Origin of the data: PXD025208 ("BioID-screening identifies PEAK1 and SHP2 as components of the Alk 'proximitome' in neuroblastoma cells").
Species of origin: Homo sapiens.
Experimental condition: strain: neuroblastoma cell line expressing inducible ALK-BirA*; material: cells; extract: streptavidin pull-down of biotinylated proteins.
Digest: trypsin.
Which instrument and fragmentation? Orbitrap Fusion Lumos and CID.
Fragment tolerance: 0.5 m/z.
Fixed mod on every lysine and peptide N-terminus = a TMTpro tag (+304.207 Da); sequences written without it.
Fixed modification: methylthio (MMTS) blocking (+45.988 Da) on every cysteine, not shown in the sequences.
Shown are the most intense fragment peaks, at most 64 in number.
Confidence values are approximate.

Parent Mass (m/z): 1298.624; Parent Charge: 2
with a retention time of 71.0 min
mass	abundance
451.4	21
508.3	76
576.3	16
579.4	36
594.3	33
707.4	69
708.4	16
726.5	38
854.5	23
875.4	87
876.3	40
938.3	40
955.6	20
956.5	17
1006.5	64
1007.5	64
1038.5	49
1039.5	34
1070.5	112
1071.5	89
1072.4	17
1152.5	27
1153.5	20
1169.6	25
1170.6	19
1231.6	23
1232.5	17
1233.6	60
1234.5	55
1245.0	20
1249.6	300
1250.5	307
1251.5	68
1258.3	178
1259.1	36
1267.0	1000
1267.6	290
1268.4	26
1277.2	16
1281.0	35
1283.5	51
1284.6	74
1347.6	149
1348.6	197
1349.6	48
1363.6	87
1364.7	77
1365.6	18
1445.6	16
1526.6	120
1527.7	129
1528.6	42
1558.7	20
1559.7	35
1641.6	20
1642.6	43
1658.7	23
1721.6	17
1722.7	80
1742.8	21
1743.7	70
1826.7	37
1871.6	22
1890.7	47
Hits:
#1 TSTIM[Oxidation]TDYNPNYCFAGK	0.99
Mods: oxidation on M5 | Elemental formula: C101[13C]14H176N22[15N]4O35S3 | Calculated mass: 2595.2305 Da | Cleavages seen: 14 of 16 | Protein's organism: Homo sapiens | Order taken from the database: T1-T3
Fragment assignments: {"y1": 451.4, "y2": 508.3, "y3": 579.4, "y4": 726.5, "y5": 875.4, "y6": 1038.5, "y7": 1152.5, "y8": 1249.6, "y9": 1363.6, "y10": 1526.6, "y11": 1641.6, "y12": 1742.8, "b3": 594.3, "b4": 707.4, "b5": 854.5, "b7": 1070.5, "b8": 1233.6, "b9": 1347.6, "b11": 1558.7, "y8-18": 1231.6, "b3-18": 576.3, "y5 iso1": 876.3, "y6 iso1": 1039.5, "b7 iso1": 1071.5, "y7 iso1": 1153.5, "b8 iso1": 1234.5, "y9 iso1": 1364.7, "y10 iso1": 1527.7}